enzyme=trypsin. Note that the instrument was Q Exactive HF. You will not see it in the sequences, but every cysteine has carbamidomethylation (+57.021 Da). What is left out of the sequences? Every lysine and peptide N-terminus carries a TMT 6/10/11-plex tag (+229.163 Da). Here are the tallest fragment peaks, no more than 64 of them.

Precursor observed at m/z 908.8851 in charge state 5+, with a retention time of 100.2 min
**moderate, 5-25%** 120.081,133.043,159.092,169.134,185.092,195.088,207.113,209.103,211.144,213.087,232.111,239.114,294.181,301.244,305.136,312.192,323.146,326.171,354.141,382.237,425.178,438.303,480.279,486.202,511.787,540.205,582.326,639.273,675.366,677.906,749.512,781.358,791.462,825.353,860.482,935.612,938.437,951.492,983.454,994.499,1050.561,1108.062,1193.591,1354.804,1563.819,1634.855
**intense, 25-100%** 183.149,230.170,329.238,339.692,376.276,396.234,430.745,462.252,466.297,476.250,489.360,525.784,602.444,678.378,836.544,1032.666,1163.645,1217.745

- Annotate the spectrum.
  376.276: y1 +K, 489.360: y2 +L, 602.444: y3 +L, 749.512: y4 +F, 836.544: y5 +S, 935.612: y6 +V, 1032.666: y7 +P, 1217.745: y9 +GQ, 1354.804: y10 +H, 677.906: y10^2, 329.238: b1 +V, 466.297: b2 +H, 678.378: b4 +PD, 339.692: b4^2, 791.462: b5 +L, 396.234: b5^2, 951.492: b6 +C, 476.250: b6^2, 1050.561: b7 +V, 525.784: b7^2, 1163.645: b8 +I, 582.326: b8^2, 675.366: b9^2 +W, 1563.819: b11 +VD, 1634.855: b12 +A, 994.499: b15^2 +HTD, 1108.062: b17^2 +IN, 301.244: a1, 438.303: a2, 183.149: int. PL-CO, 185.092: int. PD-CO, 195.088: int. HG, 209.103: int. AH, 211.144: int. PL, 213.087: int. PD, 239.114: int. HT, 294.181: int. TPL-H2O, 312.192: int. TPL, 323.146: int. HGQ, 326.171: int. PDL, 354.141: int. HTD, 425.178: int. DAHT, 486.202: int. PDLC, 120.081: imm. F, 133.043: imm. C(cam), 159.092: imm. W, 230.170: cleaved tag

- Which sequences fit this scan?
  VHPDLCVIWVDAHTDINTPLTTSSGNLHGQPVSFLLK
Estimated confidence: confident

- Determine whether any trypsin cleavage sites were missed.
  No.

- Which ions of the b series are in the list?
  b1, b2, b4, b5, b6, b7, b8, b9, b11, b12, b15 and b17.

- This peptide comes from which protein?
  Arginase-1 (Arg1, Q61176), residues 114 to 150.